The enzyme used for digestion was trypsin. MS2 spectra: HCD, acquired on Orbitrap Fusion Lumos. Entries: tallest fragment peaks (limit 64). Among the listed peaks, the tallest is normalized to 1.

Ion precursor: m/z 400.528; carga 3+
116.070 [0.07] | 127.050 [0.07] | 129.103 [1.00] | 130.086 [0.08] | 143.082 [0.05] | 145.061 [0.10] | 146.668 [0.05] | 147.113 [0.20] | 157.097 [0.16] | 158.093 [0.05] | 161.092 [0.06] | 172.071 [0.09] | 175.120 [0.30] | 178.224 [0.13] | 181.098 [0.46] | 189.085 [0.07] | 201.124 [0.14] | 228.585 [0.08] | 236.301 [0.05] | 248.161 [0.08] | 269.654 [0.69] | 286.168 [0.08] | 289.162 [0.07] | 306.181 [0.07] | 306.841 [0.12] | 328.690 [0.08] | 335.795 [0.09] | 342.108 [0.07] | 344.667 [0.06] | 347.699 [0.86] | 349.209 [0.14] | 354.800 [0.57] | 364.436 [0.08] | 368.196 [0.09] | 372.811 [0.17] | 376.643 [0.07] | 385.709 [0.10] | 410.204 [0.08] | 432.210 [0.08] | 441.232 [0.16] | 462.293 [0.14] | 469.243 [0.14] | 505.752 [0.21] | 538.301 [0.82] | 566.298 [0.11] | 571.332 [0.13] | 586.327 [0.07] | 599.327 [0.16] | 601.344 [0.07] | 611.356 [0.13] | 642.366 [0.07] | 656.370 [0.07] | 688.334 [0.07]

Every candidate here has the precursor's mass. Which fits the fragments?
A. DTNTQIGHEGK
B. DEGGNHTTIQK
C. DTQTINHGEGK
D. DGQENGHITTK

D, DGQENGHITTK. The b and y ions that match come to 1 for A, 1 for B, 1 for C and 7 for D.

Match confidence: 99%
Annotated peaks: 129.103 y1-H2O+ | 505.752 y9-NH3++ | 147.113 y1+ | 441.232 y8-H2O++ | 462.293 y4+ | 349.209 y3+ | 145.061 a2+ | 385.709 y7++ | 130.086 y1-NH3+ | 328.690 y6++ | 248.161 y2+ | 116.070 y2-NH3++ | 656.370 y6+